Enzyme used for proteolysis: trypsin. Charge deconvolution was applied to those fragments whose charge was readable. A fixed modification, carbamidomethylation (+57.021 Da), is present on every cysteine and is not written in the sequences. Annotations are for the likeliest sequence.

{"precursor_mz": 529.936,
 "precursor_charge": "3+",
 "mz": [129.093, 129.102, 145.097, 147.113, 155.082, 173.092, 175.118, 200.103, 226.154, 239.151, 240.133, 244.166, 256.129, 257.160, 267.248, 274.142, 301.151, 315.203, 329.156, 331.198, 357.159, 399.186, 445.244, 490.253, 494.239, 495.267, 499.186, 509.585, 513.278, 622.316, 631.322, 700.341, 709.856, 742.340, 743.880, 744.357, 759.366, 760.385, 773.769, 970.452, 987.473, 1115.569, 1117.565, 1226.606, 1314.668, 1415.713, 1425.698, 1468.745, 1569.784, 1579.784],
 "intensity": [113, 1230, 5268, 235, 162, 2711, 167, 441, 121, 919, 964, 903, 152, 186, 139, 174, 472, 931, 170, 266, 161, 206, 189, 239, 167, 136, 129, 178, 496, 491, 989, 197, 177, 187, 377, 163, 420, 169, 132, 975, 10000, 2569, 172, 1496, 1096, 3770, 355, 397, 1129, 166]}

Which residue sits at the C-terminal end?
Lysine [K].

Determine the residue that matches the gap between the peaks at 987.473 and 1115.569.
The distance between the peaks is 128.096, which fits the residue mass of lysine (K), 128.095.

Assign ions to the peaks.
129.102 (y1-H2O), 145.097 (a2), 147.113 (y1), 155.082 (b2-H2O), 173.092 (b2), 200.103 (AQ internal), 226.154 (y2-H2O), 244.166 (y2), 256.129 (b3-H2O), 257.160 (QK internal), 274.142 (b3), 301.151 (TAQ internal), 331.198 (y3), 357.159 (PMQ internal), 445.244 (y4), 494.239 (y8++), 622.316 (y10++), 631.322 (y5), 743.880 (y13++), 970.452 (y8-NH3), 987.473 (y8), 1115.569 (y9), 1226.606 (y10-NH3), 1314.668 (y11), 1415.713 (y12), 1468.745 (y13-H2O)

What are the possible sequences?
* TATAQKPMQWNSPK - almost certain, 99%